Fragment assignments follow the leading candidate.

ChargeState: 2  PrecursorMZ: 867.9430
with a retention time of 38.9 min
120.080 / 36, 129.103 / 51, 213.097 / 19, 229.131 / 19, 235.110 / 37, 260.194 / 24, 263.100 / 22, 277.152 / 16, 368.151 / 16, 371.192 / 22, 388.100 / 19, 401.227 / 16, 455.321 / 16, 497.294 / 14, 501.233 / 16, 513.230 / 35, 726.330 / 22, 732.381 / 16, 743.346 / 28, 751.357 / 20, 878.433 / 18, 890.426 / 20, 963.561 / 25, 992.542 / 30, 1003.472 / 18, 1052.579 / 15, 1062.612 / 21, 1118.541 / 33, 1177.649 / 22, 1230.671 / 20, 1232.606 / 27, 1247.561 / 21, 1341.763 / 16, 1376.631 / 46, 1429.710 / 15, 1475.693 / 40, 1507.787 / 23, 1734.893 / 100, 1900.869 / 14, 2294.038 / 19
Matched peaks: 260.194 (y2 +KL); 732.381 (y6); 992.542 (y8 +FL); 1230.671 (y10 +TH); 263.100 (b2 +DF); 743.346 (b6); 890.426 (b7 +F); 1003.472 (b8 +L); 1118.541 (b9 +D); 1247.561 (b10 +E); 1376.631 (b11 +E); 1475.693 (b12 +V); 235.110 (a2); 1734.893 (prec); 120.080 (imm. F)
Matches:
1) DFLETHFLDEEVKL [almost certain]
Modified residues: none | Calculated mass: 1733.8512 Da | Intensity explained: 49% | Cleavages seen: 9 of 13 | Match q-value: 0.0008 | Source protein: Ferritin light chain (FTL, P02792) | Organism: Homo sapiens | Order not fixed by the main ion series: D1-F2, L3-E4, T5-H6, K13-L14

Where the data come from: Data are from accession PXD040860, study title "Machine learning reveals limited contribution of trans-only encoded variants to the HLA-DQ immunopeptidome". The biological source of the sample is Homo sapiens. Sample conditions: run type: fraction series; strain: IHW09063; material: HLA-homozygous B lymphoblastoid cells; medium: RPMI with 15% fetal bovine serum and sodium pyruvate; extract: HLA-DQ-bound peptides (SPVL3 antibody affinity eluate); fraction: RP-HPLC fraction 25. Protease treatment was omitted before the peptides were measured. The spectra were recorded on TripleTOF 5600.